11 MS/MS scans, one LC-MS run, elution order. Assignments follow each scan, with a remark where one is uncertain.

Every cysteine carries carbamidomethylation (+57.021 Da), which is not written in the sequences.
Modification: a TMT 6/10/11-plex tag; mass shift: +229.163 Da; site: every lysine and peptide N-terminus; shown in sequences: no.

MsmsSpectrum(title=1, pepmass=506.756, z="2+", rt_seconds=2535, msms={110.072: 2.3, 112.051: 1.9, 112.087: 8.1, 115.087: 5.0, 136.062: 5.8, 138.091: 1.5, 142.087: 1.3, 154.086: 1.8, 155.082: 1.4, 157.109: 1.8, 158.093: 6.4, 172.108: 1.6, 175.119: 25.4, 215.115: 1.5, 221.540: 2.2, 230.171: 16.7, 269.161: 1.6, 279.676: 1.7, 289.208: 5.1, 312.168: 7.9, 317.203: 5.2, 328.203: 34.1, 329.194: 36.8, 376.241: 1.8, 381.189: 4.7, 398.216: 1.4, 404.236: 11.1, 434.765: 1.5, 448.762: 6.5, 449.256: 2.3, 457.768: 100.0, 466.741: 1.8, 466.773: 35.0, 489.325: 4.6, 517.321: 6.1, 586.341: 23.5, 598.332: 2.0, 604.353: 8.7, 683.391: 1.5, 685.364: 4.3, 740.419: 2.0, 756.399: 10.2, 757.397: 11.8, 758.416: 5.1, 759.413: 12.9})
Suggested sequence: SSLS(+79.97)PGR (confidence 70%) or SSIS(+79.97)PGR (confidence 15%)
Precursor neutral mass: 1011.497 Da
Peak assignments for the first candidate: 112.087 is immonium R-17, 155.082 is internal PG, 157.109 is y1-18, 158.093 is y1-17, 175.119 is y1, 215.115 is y2-17, 230.171 is cleaved tag, 289.208 is a1, 312.168 is y3-17, 317.203 is b1, 329.194 is y3, 376.241 is a2, 398.216 is y4-98, 404.236 is b2, 457.768 is parent-98^2, 489.325 is a3, 517.321 is b3, 586.341 is b4-98, 598.332 is y6-98, 683.391 is b5-98, 740.419 is b6-98

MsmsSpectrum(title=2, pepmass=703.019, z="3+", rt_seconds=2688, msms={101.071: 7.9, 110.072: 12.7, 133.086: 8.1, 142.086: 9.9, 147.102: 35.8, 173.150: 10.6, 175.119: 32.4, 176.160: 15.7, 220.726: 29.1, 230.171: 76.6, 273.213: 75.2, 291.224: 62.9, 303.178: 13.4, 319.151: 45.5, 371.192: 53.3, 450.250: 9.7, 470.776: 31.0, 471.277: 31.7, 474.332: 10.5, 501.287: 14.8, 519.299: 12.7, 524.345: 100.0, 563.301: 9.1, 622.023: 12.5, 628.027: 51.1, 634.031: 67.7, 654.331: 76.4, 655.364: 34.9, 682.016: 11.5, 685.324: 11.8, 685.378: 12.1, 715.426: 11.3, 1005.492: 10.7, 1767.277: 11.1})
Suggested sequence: none found
Precursor neutral mass: 2106.035 Da

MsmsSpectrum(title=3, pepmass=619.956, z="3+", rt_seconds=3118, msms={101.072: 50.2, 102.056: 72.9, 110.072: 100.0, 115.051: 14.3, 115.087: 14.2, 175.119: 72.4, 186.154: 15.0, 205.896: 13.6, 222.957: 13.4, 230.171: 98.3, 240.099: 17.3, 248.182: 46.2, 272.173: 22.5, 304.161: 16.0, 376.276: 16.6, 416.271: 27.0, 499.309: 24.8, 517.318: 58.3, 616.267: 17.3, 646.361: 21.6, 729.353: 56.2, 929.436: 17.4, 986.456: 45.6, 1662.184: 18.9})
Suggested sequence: SVTEQGAELS(+79.97)NEER (confidence 99%)
Explained intensity: 66%
Precursor neutral mass: 1856.846 Da
Peak assignments: 101.072 is immonium Q, 102.056 is immonium E, 175.119 is y1, 230.171 is cleaved tag, 304.161 is y2, 416.271 is b2, 499.309 is b3-18, 517.318 is b3, 616.267 is y5-98, 646.361 is b4, 729.353 is y6-98, 929.436 is y8-98, 986.456 is y9-98

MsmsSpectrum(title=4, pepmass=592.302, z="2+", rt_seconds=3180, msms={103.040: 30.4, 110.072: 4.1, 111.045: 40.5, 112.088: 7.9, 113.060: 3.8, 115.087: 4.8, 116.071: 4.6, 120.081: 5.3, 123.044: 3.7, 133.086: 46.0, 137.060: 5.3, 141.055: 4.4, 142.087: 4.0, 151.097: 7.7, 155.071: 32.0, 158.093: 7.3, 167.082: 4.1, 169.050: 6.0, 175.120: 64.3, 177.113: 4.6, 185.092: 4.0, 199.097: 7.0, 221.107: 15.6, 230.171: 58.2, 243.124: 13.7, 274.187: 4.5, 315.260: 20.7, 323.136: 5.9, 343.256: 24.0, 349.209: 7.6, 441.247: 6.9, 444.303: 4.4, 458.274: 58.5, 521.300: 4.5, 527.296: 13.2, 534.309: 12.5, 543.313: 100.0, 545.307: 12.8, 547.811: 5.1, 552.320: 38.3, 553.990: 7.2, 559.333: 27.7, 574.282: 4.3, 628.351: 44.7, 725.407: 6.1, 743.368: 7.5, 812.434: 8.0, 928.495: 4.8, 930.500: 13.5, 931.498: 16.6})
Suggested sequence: ITDS(+79.97)PSVR (confidence 98%)
Explained intensity: 56%
Organism: Mus musculus
Precursor neutral mass: 1182.589 Da
Peak assignments: 112.088 is immonium R-17, 158.093 is y1-17, 167.082 is internal PS-18, 175.120 is y1, 185.092 is internal PS, 230.171 is cleaved tag, 274.187 is y2, 315.260 is a1, 343.256 is b1, 441.247 is y4-17, 444.303 is b2, 458.274 is y4, 527.296 is y5-98, 543.313 is parent-98^2, 559.333 is b3, 628.351 is b4-98, 725.407 is b5-98, 743.368 is y7-98, 812.434 is b6-98

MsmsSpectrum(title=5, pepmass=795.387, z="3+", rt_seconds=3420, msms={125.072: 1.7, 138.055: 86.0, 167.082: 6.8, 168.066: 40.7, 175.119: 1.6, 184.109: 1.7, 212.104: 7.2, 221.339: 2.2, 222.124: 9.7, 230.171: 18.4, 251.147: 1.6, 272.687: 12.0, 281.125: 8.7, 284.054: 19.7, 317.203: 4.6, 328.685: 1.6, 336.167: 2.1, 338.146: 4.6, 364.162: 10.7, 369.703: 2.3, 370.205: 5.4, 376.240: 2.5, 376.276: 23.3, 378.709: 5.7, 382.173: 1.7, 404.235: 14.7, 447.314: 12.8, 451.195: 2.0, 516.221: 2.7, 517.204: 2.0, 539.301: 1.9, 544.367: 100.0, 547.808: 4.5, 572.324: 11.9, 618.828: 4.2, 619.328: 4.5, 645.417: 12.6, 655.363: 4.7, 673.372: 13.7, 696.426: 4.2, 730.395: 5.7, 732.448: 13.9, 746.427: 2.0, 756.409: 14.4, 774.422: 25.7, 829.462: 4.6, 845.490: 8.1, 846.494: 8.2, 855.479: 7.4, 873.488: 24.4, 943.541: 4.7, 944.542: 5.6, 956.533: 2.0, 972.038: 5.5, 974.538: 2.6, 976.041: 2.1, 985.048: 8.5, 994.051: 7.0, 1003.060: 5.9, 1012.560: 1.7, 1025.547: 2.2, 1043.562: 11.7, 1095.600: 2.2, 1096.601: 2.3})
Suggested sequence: no confident match
Precursor neutral mass: 2383.139 Da

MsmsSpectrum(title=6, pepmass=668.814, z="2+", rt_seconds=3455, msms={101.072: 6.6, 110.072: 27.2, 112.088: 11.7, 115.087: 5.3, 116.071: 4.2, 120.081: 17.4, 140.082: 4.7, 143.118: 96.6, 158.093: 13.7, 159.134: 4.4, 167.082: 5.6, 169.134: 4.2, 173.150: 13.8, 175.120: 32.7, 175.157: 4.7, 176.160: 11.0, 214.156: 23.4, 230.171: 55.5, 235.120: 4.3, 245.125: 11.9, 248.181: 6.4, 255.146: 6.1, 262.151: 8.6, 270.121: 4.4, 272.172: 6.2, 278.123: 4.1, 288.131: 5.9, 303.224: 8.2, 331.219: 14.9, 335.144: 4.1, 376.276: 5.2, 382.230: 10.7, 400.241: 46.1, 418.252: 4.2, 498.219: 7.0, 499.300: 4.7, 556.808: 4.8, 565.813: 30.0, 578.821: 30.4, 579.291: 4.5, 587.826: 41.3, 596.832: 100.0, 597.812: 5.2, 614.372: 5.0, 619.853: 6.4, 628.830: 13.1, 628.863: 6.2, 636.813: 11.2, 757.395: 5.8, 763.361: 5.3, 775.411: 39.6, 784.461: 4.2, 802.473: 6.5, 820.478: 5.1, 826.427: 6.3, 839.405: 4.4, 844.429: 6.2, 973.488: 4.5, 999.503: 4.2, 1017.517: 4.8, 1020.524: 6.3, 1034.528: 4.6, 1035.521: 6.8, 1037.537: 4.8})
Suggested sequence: TS(+79.97)PVSFM(+15.99)SR (confidence 50%) or TSPVS(+79.97)FM(+15.99)SR (confidence 5%)
Precursor neutral mass: 1335.613 Da
Peak assignments for the first candidate: 112.088 is immonium R-17, 120.081 is immonium F, 158.093 is y1-17, 175.120 is y1, 230.171 is cleaved tag, 245.125 is y2-17, 262.151 is y2, 270.121 is y4-17^2, 303.224 is a1, 331.219 is b1, 400.241 is b2-98, 498.219 is b2, 579.291 is y5-64, 636.813 is parent-64^2, 763.361 is b5-18, 775.411 is y7-64, 839.405 is y7

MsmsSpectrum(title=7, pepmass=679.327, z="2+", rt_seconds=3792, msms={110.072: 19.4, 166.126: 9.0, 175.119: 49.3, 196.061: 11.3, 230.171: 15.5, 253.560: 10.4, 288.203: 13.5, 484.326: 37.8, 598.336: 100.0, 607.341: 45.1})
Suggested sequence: SENM(+15.99)S(+79.97)PVLR (confidence 55%) or S(+79.97)ENM(+15.99)SPVLR (confidence 20%)
Precursor neutral mass: 1356.639 Da
Peak assignments for the first candidate: 175.119 is y1, 230.171 is cleaved tag, 288.203 is y2, 484.326 is y4

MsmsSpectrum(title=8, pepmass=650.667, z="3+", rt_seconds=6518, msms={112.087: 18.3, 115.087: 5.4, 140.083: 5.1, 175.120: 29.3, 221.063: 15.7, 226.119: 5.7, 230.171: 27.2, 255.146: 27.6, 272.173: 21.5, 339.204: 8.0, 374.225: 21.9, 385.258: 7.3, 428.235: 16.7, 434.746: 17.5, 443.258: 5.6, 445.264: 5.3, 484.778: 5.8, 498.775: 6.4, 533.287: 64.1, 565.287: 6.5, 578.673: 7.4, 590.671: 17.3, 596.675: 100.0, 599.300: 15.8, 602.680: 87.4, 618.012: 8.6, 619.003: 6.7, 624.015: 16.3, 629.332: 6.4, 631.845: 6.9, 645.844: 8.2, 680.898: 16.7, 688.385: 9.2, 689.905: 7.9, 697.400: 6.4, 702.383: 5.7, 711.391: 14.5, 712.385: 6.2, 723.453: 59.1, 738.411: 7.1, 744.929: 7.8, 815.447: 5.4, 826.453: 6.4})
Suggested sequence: no confident match
Precursor neutral mass: 1948.979 Da

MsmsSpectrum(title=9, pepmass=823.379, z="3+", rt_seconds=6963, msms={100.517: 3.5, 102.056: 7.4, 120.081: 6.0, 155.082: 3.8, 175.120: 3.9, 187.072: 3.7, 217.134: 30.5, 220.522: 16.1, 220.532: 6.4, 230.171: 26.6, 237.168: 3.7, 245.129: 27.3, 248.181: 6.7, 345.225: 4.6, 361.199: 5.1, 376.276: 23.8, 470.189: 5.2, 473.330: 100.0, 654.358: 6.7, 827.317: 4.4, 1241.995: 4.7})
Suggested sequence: unidentified
Precursor neutral mass: 2467.115 Da

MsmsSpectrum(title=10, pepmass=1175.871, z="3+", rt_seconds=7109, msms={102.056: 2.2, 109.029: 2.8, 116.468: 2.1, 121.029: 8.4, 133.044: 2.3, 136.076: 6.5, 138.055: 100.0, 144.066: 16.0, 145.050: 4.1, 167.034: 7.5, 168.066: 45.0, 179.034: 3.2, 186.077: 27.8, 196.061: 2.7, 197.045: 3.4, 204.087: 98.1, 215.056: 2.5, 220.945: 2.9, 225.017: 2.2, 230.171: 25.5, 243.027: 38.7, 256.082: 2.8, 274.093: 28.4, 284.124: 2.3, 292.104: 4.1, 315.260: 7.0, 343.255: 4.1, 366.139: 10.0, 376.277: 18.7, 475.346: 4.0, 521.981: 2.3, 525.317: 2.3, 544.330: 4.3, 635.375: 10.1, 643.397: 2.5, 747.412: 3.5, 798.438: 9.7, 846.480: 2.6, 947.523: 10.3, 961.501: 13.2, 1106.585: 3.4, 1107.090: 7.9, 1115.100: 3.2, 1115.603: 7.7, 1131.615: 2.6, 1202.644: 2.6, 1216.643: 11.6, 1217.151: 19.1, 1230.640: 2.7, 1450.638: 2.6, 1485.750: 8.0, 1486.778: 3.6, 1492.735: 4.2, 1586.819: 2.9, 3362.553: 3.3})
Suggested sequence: unidentified
Precursor neutral mass: 3524.591 Da

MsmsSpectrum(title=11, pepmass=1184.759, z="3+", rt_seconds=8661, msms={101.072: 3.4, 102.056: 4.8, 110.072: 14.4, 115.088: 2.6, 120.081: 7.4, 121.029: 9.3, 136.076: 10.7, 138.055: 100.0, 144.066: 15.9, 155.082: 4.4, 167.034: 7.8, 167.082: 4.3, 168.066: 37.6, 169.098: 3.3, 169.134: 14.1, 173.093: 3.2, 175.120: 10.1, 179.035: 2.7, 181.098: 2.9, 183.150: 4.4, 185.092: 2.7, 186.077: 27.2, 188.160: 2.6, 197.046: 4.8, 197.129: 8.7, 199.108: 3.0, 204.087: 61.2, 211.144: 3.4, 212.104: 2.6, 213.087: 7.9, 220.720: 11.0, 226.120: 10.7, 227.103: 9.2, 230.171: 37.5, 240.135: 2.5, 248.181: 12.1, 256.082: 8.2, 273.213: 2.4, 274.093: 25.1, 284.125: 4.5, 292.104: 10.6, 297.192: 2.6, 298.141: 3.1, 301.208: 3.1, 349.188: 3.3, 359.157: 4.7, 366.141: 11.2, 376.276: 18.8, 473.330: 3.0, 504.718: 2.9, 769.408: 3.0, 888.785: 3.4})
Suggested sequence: none found
Precursor neutral mass: 3551.255 Da

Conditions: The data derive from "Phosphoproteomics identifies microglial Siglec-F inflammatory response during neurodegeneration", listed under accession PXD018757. Taxon: Mus musculus. For digestion, trypsin was used. These are HCD spectra.